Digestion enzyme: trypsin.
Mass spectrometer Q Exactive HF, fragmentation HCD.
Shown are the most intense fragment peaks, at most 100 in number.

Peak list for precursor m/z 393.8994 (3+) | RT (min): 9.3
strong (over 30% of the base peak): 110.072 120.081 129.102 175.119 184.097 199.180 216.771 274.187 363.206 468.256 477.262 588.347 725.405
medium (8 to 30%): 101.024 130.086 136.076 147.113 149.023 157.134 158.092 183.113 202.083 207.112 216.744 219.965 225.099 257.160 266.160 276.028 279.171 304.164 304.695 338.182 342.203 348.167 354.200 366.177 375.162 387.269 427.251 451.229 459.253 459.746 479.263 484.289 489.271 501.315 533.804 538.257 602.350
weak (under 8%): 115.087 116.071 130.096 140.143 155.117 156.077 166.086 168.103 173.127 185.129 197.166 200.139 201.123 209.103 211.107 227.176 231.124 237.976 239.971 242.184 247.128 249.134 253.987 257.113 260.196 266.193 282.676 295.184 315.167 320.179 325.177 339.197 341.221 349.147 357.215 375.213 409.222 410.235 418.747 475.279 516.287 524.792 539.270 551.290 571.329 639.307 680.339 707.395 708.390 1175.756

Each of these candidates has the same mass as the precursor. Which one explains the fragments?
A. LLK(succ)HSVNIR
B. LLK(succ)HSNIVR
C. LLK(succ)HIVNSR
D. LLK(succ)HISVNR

B, which is LLK(succ)HSNIVR.

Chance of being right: 0.99
Ions assigned: 175.119 -> y1; 110.072 -> imm. H; 588.347 -> y5; 725.405 -> y6; 363.206 -> y6++; 199.180 -> a2; 477.262 -> y7++; 468.256 -> y7-H2O++; 274.187 -> y2; 354.200 -> y6-H2O++; 501.315 -> y4; 387.269 -> y3; 366.177 -> int. K(succ)H; 533.804 -> y8++; 342.203 -> int. LK(succ); 338.182 -> int. K(succ)H-CO; 158.092 -> y1-NH3; 225.099 -> int. HS; 202.083 -> int. SN; 257.160 -> y2-NH3; 484.289 -> y4-NH3; 479.263 -> int. LK(succ)H; 707.395 -> y6-H2O; 227.176 -> b2; 315.167 -> int. SNI